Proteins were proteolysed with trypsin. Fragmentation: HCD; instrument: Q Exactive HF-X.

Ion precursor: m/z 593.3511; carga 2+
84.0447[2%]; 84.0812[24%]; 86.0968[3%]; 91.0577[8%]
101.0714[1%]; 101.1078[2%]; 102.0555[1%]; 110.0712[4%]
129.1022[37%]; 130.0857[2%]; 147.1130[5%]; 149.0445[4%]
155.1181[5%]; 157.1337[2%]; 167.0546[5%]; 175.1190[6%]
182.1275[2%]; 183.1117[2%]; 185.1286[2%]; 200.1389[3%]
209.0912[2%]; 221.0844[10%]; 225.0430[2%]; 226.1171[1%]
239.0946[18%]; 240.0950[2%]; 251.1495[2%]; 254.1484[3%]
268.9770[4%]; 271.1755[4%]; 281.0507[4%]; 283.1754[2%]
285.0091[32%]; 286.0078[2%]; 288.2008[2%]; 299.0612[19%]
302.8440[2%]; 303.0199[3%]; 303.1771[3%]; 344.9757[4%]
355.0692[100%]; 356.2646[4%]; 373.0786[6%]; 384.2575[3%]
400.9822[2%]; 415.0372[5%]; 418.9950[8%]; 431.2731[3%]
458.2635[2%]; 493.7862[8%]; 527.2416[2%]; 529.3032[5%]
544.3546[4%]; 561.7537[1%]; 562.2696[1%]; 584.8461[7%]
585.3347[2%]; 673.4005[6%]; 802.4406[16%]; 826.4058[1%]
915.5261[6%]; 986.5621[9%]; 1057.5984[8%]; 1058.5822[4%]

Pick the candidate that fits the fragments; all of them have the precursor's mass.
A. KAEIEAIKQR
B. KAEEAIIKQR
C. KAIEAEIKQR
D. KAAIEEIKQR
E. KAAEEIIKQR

D: KAAIEEIKQR. b and y ions that find a matching peak: 9 for A, 9 for B, 10 for C, 15 for D and 12 for E.

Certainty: high, 99%
Annotation: immonium E-H2O (84.0447), immonium K-NH3 (84.0812), immonium L/I (86.0968), immonium Q (101.0714), a1 (101.1078), immonium E (102.0555), y1 (175.1190), b2-H2O (182.1275), b2-NH3 (183.1117), b2 (200.1389), b3-NH3 (254.1484), b3 (271.1755), y2 (303.1771), a4 (356.2646), b4 (384.2575), y3 (431.2731), y7++ (458.2635), y8++ (493.7862), y9++ (529.3032), y4 (544.3546), y5 (673.4005), y6 (802.4406), y7 (915.5261), y8 (986.5621), y9 (1057.5984)